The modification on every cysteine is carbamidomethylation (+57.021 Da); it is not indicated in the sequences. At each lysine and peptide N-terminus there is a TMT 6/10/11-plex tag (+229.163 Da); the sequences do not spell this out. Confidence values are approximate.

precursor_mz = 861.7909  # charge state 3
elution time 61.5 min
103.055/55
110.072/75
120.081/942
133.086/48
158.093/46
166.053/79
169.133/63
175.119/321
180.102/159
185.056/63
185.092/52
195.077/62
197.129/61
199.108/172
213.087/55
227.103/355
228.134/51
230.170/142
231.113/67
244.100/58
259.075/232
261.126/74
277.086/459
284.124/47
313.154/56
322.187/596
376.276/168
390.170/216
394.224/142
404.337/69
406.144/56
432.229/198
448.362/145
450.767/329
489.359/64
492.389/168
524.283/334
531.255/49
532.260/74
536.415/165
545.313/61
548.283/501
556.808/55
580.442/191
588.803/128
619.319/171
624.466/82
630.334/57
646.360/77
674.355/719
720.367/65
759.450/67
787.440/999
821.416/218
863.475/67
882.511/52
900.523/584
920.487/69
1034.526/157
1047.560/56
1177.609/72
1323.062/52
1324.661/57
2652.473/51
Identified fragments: 175.119 = y1, 322.187 = y2, 548.283 = y4, 619.319 = y5, 720.367 = y6, 821.416 = y7, 920.487 = y8, 1034.526 = y9, 432.229 = b2, 545.313 = b3, 674.355 = b4, 787.440 = b5, 900.523 = b6, 1047.560 = b7, 158.093 = y1-NH3, 531.255 = y4-NH3, 882.511 = b6-H2O, 646.360 = a4, 759.450 = a5, 199.108 = internal PE-CO, 227.103 = internal PE, 228.134 = internal LN, 259.075 = internal M(+15.99)E-H2O, 261.126 = internal LM(+15.99), 277.086 = internal M(+15.99)E, 390.170 = internal LM(+15.99)E, 120.081 = immonium F, 230.170 = whole tag
Proposed peptide: SDIEILM(+15.99)EFLLNVTTAPEFR (prob. 99%)
PTMs: oxidation on M7
Formula: C114[13C]4H188N25[15N]O36S
Monoisotopic mass: 2582.3505 Da
Error: +0.2 ppm
Bonds covered: 14 of 19
Neutral mass: 2582.351 Da
Order not shown by the fragments: S1-D2, E8-L11, P17-E18

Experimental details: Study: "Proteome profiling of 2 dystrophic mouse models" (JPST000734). Species: Mus musculus. Sample conditions: strain: C57BL/6 background; material: tibialis anterior muscle; health: mixed: healthy and Duchenne muscular dystrophy models; time: 80 weeks of age; multiplexed genotypes: wild type, mdx, mdx52 (3 mice each); fraction: IEF fraction 13. Proteins were subjected to digestion with trypsin. Mass spectrometer: Q Exactive. Fragmentation method: HCD.